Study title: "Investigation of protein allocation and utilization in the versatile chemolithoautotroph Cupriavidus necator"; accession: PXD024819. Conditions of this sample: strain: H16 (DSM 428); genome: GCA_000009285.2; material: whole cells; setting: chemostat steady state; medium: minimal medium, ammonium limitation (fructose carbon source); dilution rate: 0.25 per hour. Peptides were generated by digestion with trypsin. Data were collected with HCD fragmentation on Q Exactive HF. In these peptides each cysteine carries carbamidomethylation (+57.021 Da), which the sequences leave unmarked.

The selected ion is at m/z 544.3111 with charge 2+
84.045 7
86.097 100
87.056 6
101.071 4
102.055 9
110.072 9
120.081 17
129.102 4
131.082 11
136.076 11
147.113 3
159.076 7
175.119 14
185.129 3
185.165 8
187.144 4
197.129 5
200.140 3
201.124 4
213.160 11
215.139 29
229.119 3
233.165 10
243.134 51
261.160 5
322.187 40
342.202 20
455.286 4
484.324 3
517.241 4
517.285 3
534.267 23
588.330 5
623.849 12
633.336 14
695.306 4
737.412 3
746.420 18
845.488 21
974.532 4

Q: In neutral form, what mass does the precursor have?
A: The value is 1086.608 Da, the product of (m/z − 1.00728) and 2.

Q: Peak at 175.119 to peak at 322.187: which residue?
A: The gap comes to 147.068. The residue that fits is phenylalanine (F), residue mass 147.068.

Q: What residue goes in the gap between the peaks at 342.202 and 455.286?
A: The difference is 113.084, which corresponds to leucine or isoleucine (L/I), residue mass 113.084.

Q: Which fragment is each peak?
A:
175.119: y1
322.187: y2
534.267: y4
633.336: y5
746.420: y6
845.488: y7
974.532: y8
243.134: b2
342.202: b3
455.286: b4
517.241: y4-17
215.139: a2
185.165: VL-28 internal
197.129: VP internal
201.124: EV-28 internal
213.160: VL internal
229.119: EV internal
84.045: Imm-E-18
86.097: Imm-L/I
102.055: Imm-E
120.081: Imm-F

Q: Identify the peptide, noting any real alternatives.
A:
1) IEVLVPDFR (99%)

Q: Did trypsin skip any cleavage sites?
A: No.